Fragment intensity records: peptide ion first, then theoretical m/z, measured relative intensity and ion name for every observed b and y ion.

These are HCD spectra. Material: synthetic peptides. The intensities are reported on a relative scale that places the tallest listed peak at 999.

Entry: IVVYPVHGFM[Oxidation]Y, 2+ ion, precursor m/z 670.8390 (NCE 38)
mz 182.081 abund 43 "y1"
mz 213.160 abund 999 "b2"
mz 312.228 abund 124 "b3"
mz 329.117 abund 66 "y2"
mz 433.250 abund 16 "b8++"
mz 433.697 abund 12 "y7++"
mz 475.292 abund 5 "b4"
mz 476.185 abund 26 "y3"
mz 533.206 abund 13 "y4"
mz 670.265 abund 281 "y5"
mz 769.334 abund 24 "y6"
mz 865.493 abund 2 "b8"
mz 866.387 abund 182 "y7"
mz 1029.450 abund 62 "y8"
mz 1128.518 abund 30 "y9"
mz 1227.587 abund 4 "y10"

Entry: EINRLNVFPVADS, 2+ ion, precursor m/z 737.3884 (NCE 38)
mz 106.050 abund 124 "y1"
mz 221.077 abund 261 "y2"
mz 243.134 abund 33 "b2"
mz 292.114 abund 89 "y3"
mz 357.177 abund 14 "b3"
mz 370.706 abund 86 "b6++"
mz 391.182 abund 33 "y4"
mz 420.240 abund 124 "b7++"
mz 488.235 abund 462 "y5"
mz 493.775 abund 22 "b8++"
mz 513.278 abund 181 "b4"
mz 542.301 abund 26 "b9++"
mz 626.362 abund 61 "b5"
mz 627.354 abund 7 "b11++"
mz 635.304 abund 79 "y6"
mz 740.405 abund 522 "b6"
mz 839.473 abund 870 "b7"
mz 986.542 abund 999 "b8"
mz 1083.595 abund 30 "b9"
mz 1182.663 abund 79 "b10"
mz 1231.643 abund 24 "y11"
mz 1253.700 abund 29 "b11"

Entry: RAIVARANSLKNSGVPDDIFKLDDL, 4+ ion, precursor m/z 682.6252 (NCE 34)
mz 132.102 abund 263 "y1"
mz 247.129 abund 133 "y2"
mz 362.156 abund 32 "y3"
mz 432.262 abund 81 "b12+++"
mz 461.272 abund 115 "b13+++"
mz 470.278 abund 141 "b9++"
mz 480.279 abund 168 "b14+++"
mz 526.820 abund 438 "b10++"
mz 590.867 abund 451 "b11++"
mz 595.801 abund 534 "y10++"
mz 603.335 abund 332 "y5"
mz 622.338 abund 112 "b18+++"
mz 647.889 abund 269 "b12++"
mz 691.405 abund 71 "b13++"
mz 719.916 abund 843 "b14++"
mz 750.403 abund 372 "y6"
mz 769.450 abund 999 "b15++"
mz 863.487 abund 91 "y7"
mz 933.003 abund 63 "b18++"
mz 938.489 abund 86 "y17++"
mz 978.514 abund 141 "y8"
mz 1093.541 abund 129 "y9"
mz 1190.594 abund 356 "y10"

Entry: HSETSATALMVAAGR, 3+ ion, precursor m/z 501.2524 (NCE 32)
mz 175.119 abund 90 "y1"
mz 225.098 abund 40 "b2"
mz 232.140 abund 78 "y2"
mz 237.145 abund 23 "y5++"
mz 302.665 abund 30 "y6++"
mz 303.178 abund 252 "y3"
mz 307.132 abund 9 "b6++"
mz 354.141 abund 21 "b3"
mz 357.656 abund 69 "b7++"
mz 359.207 abund 12 "y7++"
mz 374.215 abund 819 "y4"
mz 393.175 abund 89 "b8++"
mz 449.717 abund 99 "b9++"
mz 455.188 abund 35 "b4"
mz 473.283 abund 999 "y5"
mz 515.237 abund 22 "b10++"
mz 542.221 abund 68 "b5"
mz 564.771 abund 6 "b11++"
mz 604.324 abund 965 "y6"
mz 613.258 abund 133 "b6"
mz 714.305 abund 137 "b7"
mz 717.408 abund 254 "y7"
mz 785.342 abund 560 "b8"
mz 788.445 abund 96 "y8"
mz 889.492 abund 26 "y9"
mz 898.427 abund 337 "b9"
mz 1029.467 abund 98 "b10"

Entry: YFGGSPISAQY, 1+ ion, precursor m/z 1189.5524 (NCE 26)
mz 310.140 abund 58 "y2"
mz 311.139 abund 18 "b2"
mz 368.160 abund 8 "b3"
mz 381.177 abund 14 "y3"
mz 425.182 abund 9 "b4"
mz 468.209 abund 68 "y4"
mz 512.214 abund 117 "b5"
mz 609.267 abund 62 "b6"
mz 678.346 abund 999 "y6"
mz 722.351 abund 382 "b7"
mz 765.378 abund 85 "y7"
mz 809.383 abund 120 "b8"
mz 822.399 abund 28 "y8"
mz 879.421 abund 133 "y9"
mz 880.420 abund 270 "b9"
mz 1008.479 abund 242 "b10"
mz 1026.489 abund 27 "y10"

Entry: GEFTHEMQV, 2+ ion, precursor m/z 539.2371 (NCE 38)
mz 118.086 abund 586 "y1"
mz 187.071 abund 631 "b2"
mz 246.145 abund 86 "y2"
mz 334.140 abund 55 "b3"
mz 435.187 abund 72 "b4"
mz 572.246 abund 342 "b5"
mz 643.287 abund 113 "y5"
mz 701.289 abund 999 "b6"
mz 832.329 abund 310 "b7"
mz 891.403 abund 56 "y7"
mz 960.388 abund 47 "b8"

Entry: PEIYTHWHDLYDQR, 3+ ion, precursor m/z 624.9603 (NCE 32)
mz 175.119 abund 69 "y1"
mz 227.103 abund 608 "b2"
mz 303.178 abund 999 "y2"
mz 340.187 abund 134 "b3"
mz 371.182 abund 26 "b6++"
mz 418.204 abund 50 "y3"
mz 473.723 abund 97 "y7++"
mz 503.250 abund 23 "b4"
mz 532.751 abund 21 "b8++"
mz 566.762 abund 66 "y8++"
mz 581.268 abund 84 "y4"
mz 590.265 abund 104 "b9++"
mz 604.298 abund 20 "b5"
mz 635.292 abund 167 "y9++"
mz 646.807 abund 31 "b10++"
mz 685.815 abund 149 "y10++"
mz 694.352 abund 192 "y5"
mz 728.338 abund 19 "b11++"
mz 741.357 abund 67 "b6"
mz 767.347 abund 219 "y11++"
mz 785.852 abund 70 "b12++"
mz 809.379 abund 280 "y6"
mz 823.889 abund 325 "y12++"
mz 888.410 abund 197 "y13++"
mz 927.436 abund 24 "b7"
mz 946.438 abund 316 "y7"
mz 1132.517 abund 205 "y8"
mz 1269.576 abund 33 "y9"
mz 1370.624 abund 16 "y10"

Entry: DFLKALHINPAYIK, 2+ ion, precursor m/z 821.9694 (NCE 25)
mz 147.113 abund 361 "y1"
mz 260.197 abund 402 "y2"
mz 263.103 abund 473 "b2"
mz 376.187 abund 225 "b3"
mz 423.260 abund 280 "y3"
mz 504.282 abund 155 "b4"
mz 526.798 abund 56 "b9++"
mz 575.319 abund 387 "b5"
mz 575.324 abund 387 "b10++"
mz 591.350 abund 412 "y5"
mz 610.843 abund 442 "b11++"
mz 634.380 abund 515 "y11++"
mz 688.403 abund 457 "b6"
mz 690.922 abund 322 "y12++"
mz 692.375 abund 817 "b12++"
mz 705.393 abund 449 "y6"
mz 748.917 abund 415 "b13++"
mz 764.456 abund 506 "y13++"
mz 818.477 abund 389 "y7"
mz 825.462 abund 285 "b7"
mz 938.546 abund 420 "b8"
mz 955.536 abund 999 "y8"
mz 1052.589 abund 416 "b9"
mz 1068.620 abund 581 "y9"
mz 1139.657 abund 772 "y10"
mz 1220.679 abund 168 "b11"
mz 1267.752 abund 159 "y11"
mz 1383.742 abund 371 "b12"
mz 1496.826 abund 177 "b13"

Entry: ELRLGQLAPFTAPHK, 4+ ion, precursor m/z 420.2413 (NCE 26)
mz 147.113 abund 57 "y1"
mz 191.116 abund 33 "y3++"
mz 226.634 abund 12 "y4++"
mz 266.482 abund 135 "y7+++"
mz 277.158 abund 10 "y5++"
mz 284.172 abund 60 "y2"
mz 285.174 abund 14 "b5++"
mz 290.161 abund 16 "y8+++"
mz 349.203 abund 12 "b6++"
mz 350.692 abund 46 "y6++"
mz 381.224 abund 556 "y3"
mz 399.219 abund 999 "y7++"
mz 405.745 abund 34 "b7++"
mz 434.737 abund 191 "y8++"
mz 441.264 abund 25 "b8++"
mz 452.262 abund 98 "y4"
mz 479.277 abund 4 "y13+++"
mz 489.790 abund 14 "b9++"
mz 491.279 abund 22 "y9++"
mz 511.284 abund 4 "b14+++"
mz 553.309 abund 332 "y5"
mz 555.309 abund 17 "y10++"
mz 697.399 abund 84 "b6"
mz 700.378 abund 216 "y6"
mz 797.430 abund 189 "y7"
mz 810.483 abund 31 "b7"
mz 868.468 abund 19 "y8"
mz 881.520 abund 54 "b8"

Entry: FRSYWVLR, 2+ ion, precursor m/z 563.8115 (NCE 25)
mz 175.119 abund 999 "y1"
mz 288.203 abund 58 "y2"
mz 304.177 abund 255 "b2"
mz 387.271 abund 68 "y3"
mz 391.209 abund 28 "b3"
mz 420.214 abund 30 "b6++"
mz 490.277 abund 59 "y7++"
mz 554.272 abund 64 "b4"
mz 573.351 abund 80 "y4"
mz 736.414 abund 127 "y5"
mz 740.352 abund 65 "b5"
mz 823.446 abund 575 "y6"
mz 839.420 abund 356 "b6"
mz 952.504 abund 713 "b7"

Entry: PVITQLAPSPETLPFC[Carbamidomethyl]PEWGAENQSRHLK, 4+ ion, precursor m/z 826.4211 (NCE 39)
mz 147.113 abund 178 "y1"
mz 197.128 abund 999 "b2"
mz 260.197 abund 139 "y2"
mz 310.213 abund 588 "b3"
mz 397.256 abund 136 "y3"
mz 411.260 abund 340 "b4"
mz 539.319 abund 772 "b5"
mz 541.789 abund 47 "y9++"
mz 553.357 abund 76 "y4"
mz 570.299 abund 78 "y10++"
mz 640.389 abund 122 "y5"
mz 652.403 abund 593 "b6"
mz 652.644 abund 83 "y16+++"
mz 663.339 abund 309 "y11++"
mz 723.440 abund 710 "b7"
mz 727.860 abund 52 "y12++"
mz 768.448 abund 116 "y6"
mz 776.387 abund 702 "y13++"
mz 856.402 abund 395 "y14++"
mz 882.490 abund 264 "y7"
mz 907.525 abund 187 "b9"
mz 929.936 abund 99 "y15++"
mz 978.463 abund 660 "y16++"
mz 1011.533 abund 238 "y8"
mz 1035.005 abund 88 "y17++"
mz 1082.570 abund 164 "y9"
mz 1139.592 abund 650 "y10"
mz 1325.671 abund 364 "y11"
mz 1454.714 abund 116 "y12"
mz 1551.766 abund 701 "y13"
mz 1553.774 abund 209 "y27++"
mz 1955.918 abund 59 "y16"

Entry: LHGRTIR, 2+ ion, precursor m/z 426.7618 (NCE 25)
mz 175.119 abund 999 "y1"
mz 251.150 abund 639 "b2"
mz 370.220 abund 536 "y6++"
mz 464.273 abund 77 "b4"
mz 565.320 abund 100 "b5"
mz 602.373 abund 128 "y5"
mz 678.405 abund 547 "b6"

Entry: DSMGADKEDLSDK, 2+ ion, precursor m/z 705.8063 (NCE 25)
mz 147.113 abund 260 "y1"
mz 203.066 abund 122 "b2"
mz 262.140 abund 220 "y2"
mz 334.107 abund 58 "b3"
mz 349.172 abund 202 "y3"
mz 391.128 abund 133 "b4"
mz 462.165 abund 83 "b5"
mz 462.256 abund 538 "y4"
mz 510.746 abund 35 "y9++"
mz 539.257 abund 518 "y10++"
mz 577.192 abund 61 "b6"
mz 577.283 abund 115 "y5"
mz 604.777 abund 703 "y11++"
mz 632.754 abund 24 "b12++"
mz 648.293 abund 999 "y12++"
mz 834.330 abund 104 "b8"
mz 834.420 abund 209 "y7"
mz 949.357 abund 406 "b9"
mz 949.447 abund 296 "y8"
mz 1020.484 abund 164 "y9"
mz 1062.441 abund 153 "b10"
mz 1077.506 abund 498 "y10"
mz 1149.473 abund 130 "b11"
mz 1208.546 abund 91 "y11"
mz 1264.500 abund 267 "b12"

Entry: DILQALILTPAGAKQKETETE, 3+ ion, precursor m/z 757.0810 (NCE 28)
mz 148.060 abund 384 "y1"
mz 229.118 abund 675 "b2"
mz 249.108 abund 102 "y2"
mz 342.202 abund 230 "b3"
mz 470.261 abund 105 "b4"
mz 541.298 abund 260 "b5"
mz 644.823 abund 440 "y12++"
mz 654.382 abund 169 "b6"
mz 695.346 abund 519 "y13++"
mz 751.888 abund 488 "y14++"
mz 767.454 abund 132 "b15++"
mz 767.466 abund 132 "b7"
mz 808.430 abund 824 "y15++"
mz 864.973 abund 730 "y16++"
mz 900.491 abund 999 "y17++"
mz 964.520 abund 488 "y18++"
mz 1021.062 abund 205 "y19++"
mz 1288.638 abund 196 "y12"